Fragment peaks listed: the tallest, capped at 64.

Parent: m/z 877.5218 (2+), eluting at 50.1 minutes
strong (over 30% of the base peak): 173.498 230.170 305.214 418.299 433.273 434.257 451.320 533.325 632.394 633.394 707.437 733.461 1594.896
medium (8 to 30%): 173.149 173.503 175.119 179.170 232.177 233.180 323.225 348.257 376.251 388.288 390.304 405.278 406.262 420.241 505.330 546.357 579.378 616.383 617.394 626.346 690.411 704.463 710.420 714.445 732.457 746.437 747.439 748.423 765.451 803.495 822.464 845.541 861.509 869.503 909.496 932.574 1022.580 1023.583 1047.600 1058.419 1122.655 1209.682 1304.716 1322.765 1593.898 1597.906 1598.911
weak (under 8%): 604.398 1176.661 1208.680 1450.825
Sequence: [+304.2071]-QLSVLSDQQK[+304.2071] [near certain]
PTMs: a TMTpro tag on the N-terminus and a TMTpro tag on K10
Formula: C64[13C]14H134N16[15N]4O24
Mass error: +3.4 ppm
Explained intensity: 40%
Cleavages seen: 9 of 9
Precursor neutral mass: 1753.029 Da
Residues whose order the peaks leave open: none
What each peak is:
* 305.214 = whole tag
* 405.278 = a1
* 433.273 = b1
* 451.320 = y1
* 546.357 = b2
* 579.378 = y2
* 633.394 = b3
* 690.411 = y3-NH3
* 704.463 = a4
* 707.437 = y3
* 714.445 = b4-H2O
* 732.457 = b4
* 822.464 = y4
* 845.541 = b5
* 909.496 = y5
* 932.574 = b6
* 1022.580 = y6
* 1047.600 = b7
* 1208.680 = y8

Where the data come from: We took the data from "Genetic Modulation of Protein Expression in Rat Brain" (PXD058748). Material from Rattus norvegicus was analysed. Sample details: material: whole brain. The digesting enzyme was trypsin. Tandem mass spectra were obtained on Orbitrap Fusion by means of HCD fragmentation.